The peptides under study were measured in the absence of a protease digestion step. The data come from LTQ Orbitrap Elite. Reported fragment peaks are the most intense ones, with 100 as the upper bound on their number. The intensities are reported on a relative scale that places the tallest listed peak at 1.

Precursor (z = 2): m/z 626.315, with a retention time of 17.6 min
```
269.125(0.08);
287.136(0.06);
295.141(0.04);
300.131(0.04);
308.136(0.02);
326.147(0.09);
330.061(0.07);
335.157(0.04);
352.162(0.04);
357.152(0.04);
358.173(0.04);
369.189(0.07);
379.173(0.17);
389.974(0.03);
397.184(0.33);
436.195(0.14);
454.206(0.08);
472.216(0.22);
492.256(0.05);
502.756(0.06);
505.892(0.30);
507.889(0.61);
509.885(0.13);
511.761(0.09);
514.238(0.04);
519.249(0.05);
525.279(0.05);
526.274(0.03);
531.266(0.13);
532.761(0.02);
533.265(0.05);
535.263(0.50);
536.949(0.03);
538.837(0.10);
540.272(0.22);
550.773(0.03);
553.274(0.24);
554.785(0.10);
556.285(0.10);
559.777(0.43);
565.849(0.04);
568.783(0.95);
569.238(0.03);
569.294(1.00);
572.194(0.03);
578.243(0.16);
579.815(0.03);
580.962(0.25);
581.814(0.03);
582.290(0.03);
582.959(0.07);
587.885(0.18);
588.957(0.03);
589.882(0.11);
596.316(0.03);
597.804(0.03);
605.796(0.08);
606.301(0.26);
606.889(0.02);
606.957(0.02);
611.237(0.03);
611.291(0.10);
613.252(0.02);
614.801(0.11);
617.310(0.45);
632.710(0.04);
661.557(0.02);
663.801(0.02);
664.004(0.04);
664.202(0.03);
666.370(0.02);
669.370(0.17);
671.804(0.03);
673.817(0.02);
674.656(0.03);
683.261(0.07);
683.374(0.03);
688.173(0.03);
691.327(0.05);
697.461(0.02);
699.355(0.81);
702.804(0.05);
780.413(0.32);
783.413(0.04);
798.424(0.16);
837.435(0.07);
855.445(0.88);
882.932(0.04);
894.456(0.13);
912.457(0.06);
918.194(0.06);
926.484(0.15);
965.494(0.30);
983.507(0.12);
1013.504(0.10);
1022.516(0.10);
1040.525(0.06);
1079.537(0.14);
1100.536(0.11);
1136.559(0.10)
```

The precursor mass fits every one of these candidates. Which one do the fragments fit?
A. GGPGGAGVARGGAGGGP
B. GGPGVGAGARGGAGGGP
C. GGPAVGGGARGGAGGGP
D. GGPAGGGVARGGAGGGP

GGPGGAGVARGGAGGGP, option A. Matched b and y ion counts: 27 for A, 21 for B, 18 for C and 23 for D.

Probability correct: 99%
What each peak is: 287.14 y4; 358.17 y5; 472.22 y7; 699.36 y9; 798.42 y10; 855.45 y11; 926.48 y12; 983.51 y13; 492.26 y13^2; 1040.53 y14; 569.29 y15^2; 597.80 y16^2; 269.13 b4; 326.15 b5; 397.18 b6; 454.21 b7; 553.27 b8; 780.41 b10; 837.44 b11; 894.46 b12; 965.49 b13; 1022.52 b14; 511.76 b14^2; 1079.54 b15; 540.27 b15^2; 1136.56 b16; 568.78 b16^2; 611.29 y8-NH3; 308.14 b5-H2O; 379.17 b6-H2O; 436.20 b7-H2O; 535.26 b8-H2O; 606.30 b9-H2O; 502.76 b14-H2O^2; 531.27 b15-H2O^2; 559.78 b16-H2O^2; 369.19 a6; 525.28 a8; 617.31 precursor-H2O^2